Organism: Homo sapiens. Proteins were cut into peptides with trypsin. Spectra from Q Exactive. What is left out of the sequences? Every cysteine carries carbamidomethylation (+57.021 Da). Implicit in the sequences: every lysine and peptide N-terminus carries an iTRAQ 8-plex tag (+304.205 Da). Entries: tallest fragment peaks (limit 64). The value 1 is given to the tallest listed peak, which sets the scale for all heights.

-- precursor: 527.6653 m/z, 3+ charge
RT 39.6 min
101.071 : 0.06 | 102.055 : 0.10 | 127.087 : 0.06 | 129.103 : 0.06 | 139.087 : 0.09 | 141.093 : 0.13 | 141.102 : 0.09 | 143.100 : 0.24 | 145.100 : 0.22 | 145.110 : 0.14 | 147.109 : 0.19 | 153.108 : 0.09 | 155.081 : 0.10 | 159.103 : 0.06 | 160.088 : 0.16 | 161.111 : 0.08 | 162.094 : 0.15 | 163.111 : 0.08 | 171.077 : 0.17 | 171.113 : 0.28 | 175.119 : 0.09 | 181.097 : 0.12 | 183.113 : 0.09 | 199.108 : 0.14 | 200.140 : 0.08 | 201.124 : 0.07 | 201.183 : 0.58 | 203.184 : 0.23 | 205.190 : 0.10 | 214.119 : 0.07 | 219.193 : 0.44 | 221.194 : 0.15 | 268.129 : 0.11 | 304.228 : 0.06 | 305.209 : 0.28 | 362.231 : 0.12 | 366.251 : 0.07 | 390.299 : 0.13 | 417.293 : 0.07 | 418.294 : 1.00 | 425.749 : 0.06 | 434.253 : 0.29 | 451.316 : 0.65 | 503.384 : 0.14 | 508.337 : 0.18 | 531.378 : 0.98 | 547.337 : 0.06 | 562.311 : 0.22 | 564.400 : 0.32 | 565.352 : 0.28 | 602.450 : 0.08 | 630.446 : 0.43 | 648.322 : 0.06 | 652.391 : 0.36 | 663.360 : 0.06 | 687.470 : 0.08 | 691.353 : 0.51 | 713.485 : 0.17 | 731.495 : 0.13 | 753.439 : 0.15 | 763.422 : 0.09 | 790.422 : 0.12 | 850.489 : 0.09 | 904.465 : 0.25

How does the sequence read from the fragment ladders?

The precursor ion (m/z 527.6653, charge 3+) has a neutral mass of 1579.974 Da.

Beginning at water plus a proton (19.018), read the y ions from the C-terminus:
y1 451.316: +432.298 = K(+304.21)
y2 508.337: +57.021 = G
y4 652.391: +144.054 = a mass that would fit G + S
y5 753.439: +101.048 = T
y6 850.489: +97.050 = P
Final y -> MH+: 730.49 = an unassigned stretch

b series from the N-terminal end, starting value H+ (1.007):
b1 418.294: +417.287 = L/I with the terminal +304.21
b2 531.378: +113.084 = L/I
b3 630.446: +99.068 = V
b4 731.495: +101.049 = T

These steps get as far as LLVTPT{144.054}GK, leaving the gaps open. L stands for leucine or isoleucine, which have the same mass.

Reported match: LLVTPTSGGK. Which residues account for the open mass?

SG accounts for the 144.054 gap (calc. 144.053).
Peptide mass: 1579.976 Da (calculated).

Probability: 0.99
Peak assignments:
  305.21 intact tag
  390.30 a1
  418.29 b1
  425.75 y6^2+
  451.32 y1
  503.38 a2
  508.34 y2
  531.38 b2
  602.45 a3
  630.45 b3
  652.39 y4
  713.49 b4-18
  731.50 b4
  753.44 y5
  850.49 y6